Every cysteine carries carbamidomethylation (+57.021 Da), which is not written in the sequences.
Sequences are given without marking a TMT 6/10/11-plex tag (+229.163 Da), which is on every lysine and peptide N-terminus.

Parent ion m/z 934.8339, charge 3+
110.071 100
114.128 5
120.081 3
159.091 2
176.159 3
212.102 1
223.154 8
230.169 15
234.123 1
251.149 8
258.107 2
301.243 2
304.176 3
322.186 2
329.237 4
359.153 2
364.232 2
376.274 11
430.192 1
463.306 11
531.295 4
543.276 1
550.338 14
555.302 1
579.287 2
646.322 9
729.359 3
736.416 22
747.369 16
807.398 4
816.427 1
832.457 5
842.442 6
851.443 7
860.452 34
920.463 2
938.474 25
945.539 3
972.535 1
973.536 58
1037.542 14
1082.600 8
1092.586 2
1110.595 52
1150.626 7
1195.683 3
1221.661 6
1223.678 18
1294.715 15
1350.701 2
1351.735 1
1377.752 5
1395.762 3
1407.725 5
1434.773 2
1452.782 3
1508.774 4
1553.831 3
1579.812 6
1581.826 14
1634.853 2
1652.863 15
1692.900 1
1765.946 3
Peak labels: immonium H at 110.071, b7 at 973.536, b8 at 1110.595, b6 at 860.452, y6 at 938.474, y4 at 736.416, b9 at 1223.678, b5 at 747.369, tag ion at 230.169, b10 at 1294.715, b14 at 1652.863, y7 at 1037.542, b13 at 1581.826, y3 at 550.338, y1 at 376.274, y2 at 463.306, b4 at 646.322, y2-H2O++ at 223.154, a8 at 1082.600, int. LH at 251.149, y5 at 851.443, y8 at 1150.626, y13 at 1579.812, b6-H2O at 842.442, y9 at 1221.661, a6 at 832.457, b11-H2O at 1377.752, y11 at 1407.725, b3 at 531.295, y12 at 1508.774, b1 at 329.237, b12 at 1452.782, b11 at 1395.762, a9 at 1195.683, a13 at 1553.831, b15 at 1765.946, a7 at 945.539, b5-H2O at 729.359, int. ILH at 364.232, int. GEA at 258.107, y10 at 1350.701, int. HIA at 322.186, y6-H2O at 920.463, b8-H2O at 1092.586, b12-H2O at 1434.773, a1 at 301.243, immonium W at 159.091, int. ATGE at 359.153, b14-H2O at 1634.853, y14 at 1692.900
Proposed sequence: VSDDTILHIATGEALVSDWSSK (0.99)
Formula: C118[13C]8H202N28[15N]2O41
Theoretical neutral mass: 2801.4853 Da
Explained intensity: 95%
Backbone bonds with an ion: 20 of 21

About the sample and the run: Sample: Nematostella vectensis. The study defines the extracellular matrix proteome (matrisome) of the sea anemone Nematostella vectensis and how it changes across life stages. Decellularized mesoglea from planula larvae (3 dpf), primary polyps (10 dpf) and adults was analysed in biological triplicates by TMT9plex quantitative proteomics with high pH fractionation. Sample conditions: material: decellularized mesoglea (extracellular matrix). Digestion protease: trypsin. Instrument of acquisition: Q Exactive.